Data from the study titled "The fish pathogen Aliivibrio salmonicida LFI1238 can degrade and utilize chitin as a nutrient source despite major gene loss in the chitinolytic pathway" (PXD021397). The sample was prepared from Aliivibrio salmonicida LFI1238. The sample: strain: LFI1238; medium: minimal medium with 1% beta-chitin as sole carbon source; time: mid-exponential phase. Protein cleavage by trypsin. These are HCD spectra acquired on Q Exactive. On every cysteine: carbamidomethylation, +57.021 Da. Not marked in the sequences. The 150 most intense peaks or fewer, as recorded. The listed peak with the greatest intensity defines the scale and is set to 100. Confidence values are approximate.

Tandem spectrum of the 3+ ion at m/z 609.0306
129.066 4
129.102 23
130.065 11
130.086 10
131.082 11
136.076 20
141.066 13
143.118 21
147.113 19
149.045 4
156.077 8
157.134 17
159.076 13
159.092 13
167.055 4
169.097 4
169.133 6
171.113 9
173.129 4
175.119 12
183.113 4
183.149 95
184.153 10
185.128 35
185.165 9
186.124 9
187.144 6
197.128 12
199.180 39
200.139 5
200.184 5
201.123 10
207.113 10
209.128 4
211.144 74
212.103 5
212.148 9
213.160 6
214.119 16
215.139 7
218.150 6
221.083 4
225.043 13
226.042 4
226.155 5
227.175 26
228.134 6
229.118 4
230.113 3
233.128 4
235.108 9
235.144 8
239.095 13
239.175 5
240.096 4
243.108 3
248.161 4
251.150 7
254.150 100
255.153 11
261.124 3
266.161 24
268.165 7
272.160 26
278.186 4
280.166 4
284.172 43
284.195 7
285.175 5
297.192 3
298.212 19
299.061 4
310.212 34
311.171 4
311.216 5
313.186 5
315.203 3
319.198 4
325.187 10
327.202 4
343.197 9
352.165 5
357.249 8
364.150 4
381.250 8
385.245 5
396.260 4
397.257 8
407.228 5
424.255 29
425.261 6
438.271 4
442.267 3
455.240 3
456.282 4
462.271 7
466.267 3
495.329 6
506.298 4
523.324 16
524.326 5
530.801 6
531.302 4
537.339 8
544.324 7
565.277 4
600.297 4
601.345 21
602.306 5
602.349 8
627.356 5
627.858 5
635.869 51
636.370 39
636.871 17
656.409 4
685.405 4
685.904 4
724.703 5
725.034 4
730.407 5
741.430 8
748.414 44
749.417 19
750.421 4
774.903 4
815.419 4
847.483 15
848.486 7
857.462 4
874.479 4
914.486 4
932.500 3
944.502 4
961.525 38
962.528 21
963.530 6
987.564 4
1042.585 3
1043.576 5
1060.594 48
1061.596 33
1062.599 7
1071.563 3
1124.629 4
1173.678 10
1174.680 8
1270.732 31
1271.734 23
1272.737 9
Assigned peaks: y1 (147.113); y2 (284.172); y3 (397.257); y4 (544.324); y5 (601.345); y6 (748.414); y7 (847.483); y8 (961.525); y9 (1060.594); y9^2 (530.801); y10 (1173.678); y11 (1270.732); y11^2 (635.869); y12^2 (685.405); b2 (159.076); b3 (272.160); b4 (385.245); b5 (456.282); y1-H2O (129.102); y1-NH3 (130.086); y2-H2O (266.161); y8-NH3 (944.502); y9-NH3 (1043.576); y11-NH3^2 (627.356); b2-H2O (141.066); b3-H2O (254.150); b5-H2O (438.271); b6-H2O (537.339); a2 (131.082); a4 (357.249); internal-AVP (268.165); internal-IAV (284.195); internal-LIA (298.212); internal-VPI (310.212); internal-VNV (313.186); internal-IVN (327.202); internal-FGF (352.165); internal-IAVP (381.250); internal-PIVN (424.255); internal-GFIH (455.240); internal-PIVNV (523.324); b3-H2O iso1 (255.153); y2 iso1 (285.175); internal-VPI iso1 (311.216); internal-PIVN iso1 (425.261); internal-PIVNV iso1 (524.326); y9^2 iso1 (531.302); y5 iso1 (602.349); y11-NH3^2 iso1 (627.858); y11^2 iso1 (636.370); y11^2 iso2 (636.871); y12^2 iso1 (685.904); y6 iso1 (749.417); y6 iso2 (750.421); y7 iso1 (848.486); y8 iso1 (962.528); y8 iso2 (963.530); y9 iso1 (1061.596); y9 iso2 (1062.599); y10 iso1 (1174.680); y11 iso1 (1271.734); y11 iso2 (1272.737)
Proposed peptide: GTLIAVPIVNVFGFIHK
Chance of being right: 0.99
Other contenders: nothing close
Mods: none; Elemental formula: C89H141N21O20; Cleavages seen: 15 of 16; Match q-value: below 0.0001; Species: Aliivibrio salmonicida